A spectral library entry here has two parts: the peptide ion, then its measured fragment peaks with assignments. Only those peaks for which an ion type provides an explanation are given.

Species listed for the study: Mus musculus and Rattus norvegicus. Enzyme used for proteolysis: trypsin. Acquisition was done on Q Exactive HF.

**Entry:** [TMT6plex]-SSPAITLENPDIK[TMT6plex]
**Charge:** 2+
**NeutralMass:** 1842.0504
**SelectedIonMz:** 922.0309
- 230.168: 100 <intact tag>
- 376.273: 60 <y1>
- 404.232: 55 <b2>
- 489.357: 53 <y2>
- 572.321: 48 <b4>
- 685.402: 23 <b5>
- 701.436: 58 <y4>
- 786.453: 16 <b6>
- 815.476: 22 <y5>
- 1142.621: 20 <b9>
END
Match probability: 0.99